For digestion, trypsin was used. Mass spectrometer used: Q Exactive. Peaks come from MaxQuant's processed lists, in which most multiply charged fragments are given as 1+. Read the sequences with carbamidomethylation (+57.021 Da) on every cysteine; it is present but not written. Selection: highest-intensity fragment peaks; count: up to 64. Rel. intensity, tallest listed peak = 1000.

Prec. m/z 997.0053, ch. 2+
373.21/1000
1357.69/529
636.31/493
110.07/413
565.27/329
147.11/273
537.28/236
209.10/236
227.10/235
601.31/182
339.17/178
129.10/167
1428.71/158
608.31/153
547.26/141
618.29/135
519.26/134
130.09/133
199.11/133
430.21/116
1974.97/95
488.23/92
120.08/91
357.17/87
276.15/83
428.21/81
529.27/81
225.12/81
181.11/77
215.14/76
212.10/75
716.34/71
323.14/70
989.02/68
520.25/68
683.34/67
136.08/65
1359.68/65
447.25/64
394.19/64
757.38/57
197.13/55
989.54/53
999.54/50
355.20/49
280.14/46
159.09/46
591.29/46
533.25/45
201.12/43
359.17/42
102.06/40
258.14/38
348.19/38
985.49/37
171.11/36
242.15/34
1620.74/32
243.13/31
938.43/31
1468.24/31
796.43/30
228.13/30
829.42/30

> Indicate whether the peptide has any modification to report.
Modifications to report: none.

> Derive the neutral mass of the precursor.
M = (m/z − 1.00728) × 2 = 1991.996 Da.

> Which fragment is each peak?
{"y_1+": 147.11, "y_2+": 276.15, "y_3+": 373.21, "y_4+": 488.23, "y_5+": 601.31, "y_6+": 716.34, "y_7+": 829.42, "y_9+": 999.54, "y_12+": 1357.69, "b_2+": 243.13, "b_3+": 357.17, "b_4+": 428.21, "b_5+": 565.27, "b_6+": 636.31, "b_10++": 533.25, "y_1-H2O+": 129.10, "y_1-NH3+": 130.09, "y_2-H2O+": 258.14, "y_3-H2O+": 355.20, "b_2-H2O+": 225.12, "b_3-H2O+": 339.17, "b_5-H2O+": 547.26, "b_6-H2O+": 618.29, "a_1+": 102.06, "a_2+": 215.14, "a_5+": 537.28, "a_6+": 608.31, "AV internal": 171.11, "AH-CO internal": 181.11, "PE-CO internal": 199.11, "AH internal": 209.10, "PN internal": 212.10, "PE internal": 227.10, "IN internal": 228.13, "AHA internal": 280.14, "NAH internal": 323.14, "PNF internal": 359.17, "APNF internal": 430.21, "PNFAV internal": 529.27, "imm. H": 110.07, "imm. F": 120.08}

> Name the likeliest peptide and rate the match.
- EINAHAPNFAVIDIDPEK 0.99

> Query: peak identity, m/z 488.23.
That peak, m/z 488.23, is y_4+: the last 4 residues (DPEK), charge 1+.

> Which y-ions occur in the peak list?
y1, y2, y3, y4, y5, y6, y7, y9 and y12.

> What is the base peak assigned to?
The ion y_3+ accounts for m/z 373.21: the last 3 residues (PEK), charge 1+.

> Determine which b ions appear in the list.
b2, b3, b4, b5, b6 and b10.